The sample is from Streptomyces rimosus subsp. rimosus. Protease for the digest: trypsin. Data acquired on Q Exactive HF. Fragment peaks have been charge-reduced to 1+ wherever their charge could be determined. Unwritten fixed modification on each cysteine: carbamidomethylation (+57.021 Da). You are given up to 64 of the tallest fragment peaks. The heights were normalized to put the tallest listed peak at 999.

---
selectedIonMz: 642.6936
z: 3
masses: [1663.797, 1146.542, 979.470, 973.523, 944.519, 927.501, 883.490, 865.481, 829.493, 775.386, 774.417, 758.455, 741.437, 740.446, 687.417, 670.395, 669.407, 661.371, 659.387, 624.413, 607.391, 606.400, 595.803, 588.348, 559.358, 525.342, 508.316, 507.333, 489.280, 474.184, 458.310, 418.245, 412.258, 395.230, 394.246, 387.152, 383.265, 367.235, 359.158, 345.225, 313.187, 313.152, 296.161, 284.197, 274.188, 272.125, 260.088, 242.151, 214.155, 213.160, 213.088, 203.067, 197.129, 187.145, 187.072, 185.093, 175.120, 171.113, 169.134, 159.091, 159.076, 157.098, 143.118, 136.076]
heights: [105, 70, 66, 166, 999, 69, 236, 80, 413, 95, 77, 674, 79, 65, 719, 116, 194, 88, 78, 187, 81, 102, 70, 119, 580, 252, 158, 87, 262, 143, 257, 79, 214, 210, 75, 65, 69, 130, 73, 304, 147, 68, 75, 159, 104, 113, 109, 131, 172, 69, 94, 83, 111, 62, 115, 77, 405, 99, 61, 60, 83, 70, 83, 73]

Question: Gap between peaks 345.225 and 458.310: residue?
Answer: gap=113.085; residue=leucine or isoleucine (L/I); residue mass=113.084

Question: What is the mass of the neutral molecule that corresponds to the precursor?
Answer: Computed: 1925.059 Da. Method: (m/z − 1.00728) × 3.

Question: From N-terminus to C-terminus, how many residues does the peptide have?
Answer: Residues: 19.

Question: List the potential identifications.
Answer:
1. QIAVLVSDGVDAAQTIAVR 0.99

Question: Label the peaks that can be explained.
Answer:
| m/z | ion |
|---|---|
| 944.519 | y9 |
| 687.417 | y6 |
| 758.455 | y7 |
| 559.358 | y5 |
| 829.493 | y8 |
| 175.120 | y1 |
| 345.225 | y3 |
| 458.310 | y4 |
| 525.342 | b5 |
| 883.490 | b9 |
| 412.258 | b4 |
| 395.230 | b4-NH3 |
| 669.407 | y6-H2O |
| 624.413 | b6 |
| 214.155 | a2 |
| 284.197 | IAV internal |
| 508.316 | b5-NH3 |
| 313.187 | b3 |
| 242.151 | b2 |
| 670.395 | y6-NH3 |
| 187.072 | DA internal |
| 272.125 | DGV internal |
| 260.088 | SDG internal |
| 274.188 | y2 |
| 606.400 | b6-H2O |
| 171.113 | AV internal |
| 507.333 | b5-H2O |
| 203.067 | SD internal |
| 143.118 | AV-CO internal |
| 159.076 | DA-CO internal |
| 865.481 | b9-H2O |
| 296.161 | b3-NH3 |
| 394.246 | b4-H2O |
| 359.158 | VSDG internal |
| 157.098 | GV internal |
| 927.501 | y9-NH3 |
| 383.265 | AVLV internal |
| 213.160 | VL internal |
| 740.446 | y7-H2O |
| 387.152 | DGVD internal |

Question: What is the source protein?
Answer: Catalase (katE, A0ABY3ZCM1), residues 536 to 554.

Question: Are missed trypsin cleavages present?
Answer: No missed sites.

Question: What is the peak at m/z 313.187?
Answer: What appears at m/z 313.187 is b3, namely the first 3 residues (QIA), charge 1+.

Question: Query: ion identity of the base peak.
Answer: The ion y9 gives the peak at m/z 944.519; it corresponds to the last 9 residues (DAAQTIAVR), charge 1+.